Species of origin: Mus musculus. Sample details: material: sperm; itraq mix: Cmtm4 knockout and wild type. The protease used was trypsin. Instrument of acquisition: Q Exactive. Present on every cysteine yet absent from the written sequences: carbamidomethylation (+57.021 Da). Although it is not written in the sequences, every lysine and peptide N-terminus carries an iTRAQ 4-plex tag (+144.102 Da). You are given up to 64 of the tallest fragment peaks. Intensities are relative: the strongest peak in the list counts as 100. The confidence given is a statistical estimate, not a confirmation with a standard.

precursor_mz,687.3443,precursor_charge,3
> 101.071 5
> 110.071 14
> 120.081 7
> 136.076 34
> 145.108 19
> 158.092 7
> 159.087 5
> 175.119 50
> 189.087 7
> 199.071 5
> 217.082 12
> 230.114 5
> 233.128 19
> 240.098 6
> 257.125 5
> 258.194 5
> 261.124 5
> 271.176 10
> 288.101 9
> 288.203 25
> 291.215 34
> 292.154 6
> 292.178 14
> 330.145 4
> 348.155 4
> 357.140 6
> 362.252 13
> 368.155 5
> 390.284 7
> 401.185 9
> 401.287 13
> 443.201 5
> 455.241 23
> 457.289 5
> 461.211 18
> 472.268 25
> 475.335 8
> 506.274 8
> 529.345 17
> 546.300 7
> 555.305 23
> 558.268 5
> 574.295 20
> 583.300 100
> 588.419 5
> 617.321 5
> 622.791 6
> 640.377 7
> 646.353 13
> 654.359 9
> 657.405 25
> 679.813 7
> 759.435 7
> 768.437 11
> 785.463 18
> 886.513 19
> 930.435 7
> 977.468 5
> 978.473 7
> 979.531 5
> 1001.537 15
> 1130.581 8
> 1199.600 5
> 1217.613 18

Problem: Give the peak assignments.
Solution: {"imm(Q)": 101.071, "imm(F)": 120.081, "imm(Y)": 136.076, "whole tag": 145.108, "y1-NH3": 158.092, "y1": 175.119, "int SE-CO": 189.087, "int SE-H2O": 199.071, "int SE": 217.082, "int TQ": 230.114, "int PY-CO": 233.128, "int QQ": 257.125, "int PY": 261.124, "y2-NH3": 271.176, "y2": 288.203, "b1": 292.178, "int PYS-H2O": 330.145, "int PYS": 348.155, "y3": 401.287, "b2": 455.241, "y4": 529.345, "a3": 555.305, "b3": 583.300, "y5-NH3": 640.377, "y5": 657.405, "y6-NH3": 768.437, "y6": 785.463, "y7": 886.513, "y8": 1001.537, "y9": 1130.581, "y10-H2O": 1199.600, "y10": 1217.613}

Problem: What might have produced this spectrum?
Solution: FYQPYSEDTQQQIIR
Confidence: 99%

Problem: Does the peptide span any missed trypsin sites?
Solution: Missed sites: 0.